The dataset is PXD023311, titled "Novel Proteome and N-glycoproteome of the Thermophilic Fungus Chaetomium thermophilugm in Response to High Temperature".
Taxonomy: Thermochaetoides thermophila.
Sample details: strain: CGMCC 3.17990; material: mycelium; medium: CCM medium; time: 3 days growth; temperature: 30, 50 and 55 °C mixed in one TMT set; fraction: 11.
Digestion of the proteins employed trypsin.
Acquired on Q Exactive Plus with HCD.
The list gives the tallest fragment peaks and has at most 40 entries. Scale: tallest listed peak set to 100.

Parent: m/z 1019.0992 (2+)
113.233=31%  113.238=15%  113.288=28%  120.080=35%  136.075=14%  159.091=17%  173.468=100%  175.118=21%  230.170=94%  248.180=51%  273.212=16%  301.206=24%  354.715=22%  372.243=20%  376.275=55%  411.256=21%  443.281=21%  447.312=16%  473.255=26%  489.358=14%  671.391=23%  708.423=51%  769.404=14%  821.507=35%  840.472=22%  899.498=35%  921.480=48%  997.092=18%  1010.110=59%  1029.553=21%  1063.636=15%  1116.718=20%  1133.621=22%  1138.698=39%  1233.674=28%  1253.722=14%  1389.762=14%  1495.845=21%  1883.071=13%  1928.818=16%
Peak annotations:
y1+ +K[TMT6plex]	376.275
y9+	1116.718
y10+ +D[Cation:Na]	1253.722
y12+ +EL	1495.845
b1+ +[TMT6plex]-A	301.206
b2+ +A	372.243
b3+ +A	443.281
b5+ +VE	671.391
b7+ +LD[Cation:Na]	921.480
a1+	273.212
whole tag	230.170
Putative peptide: [TMT6plex]-AAAVELDALAISALTK[TMT6plex], carrying a sodium ion in place of a proton (+21.982 Da) at an undetermined site
Assignment confidence: probable
Could also be: none in contention
Organism: Chaetomium thermophilum | Observed mass: 2036.184 Da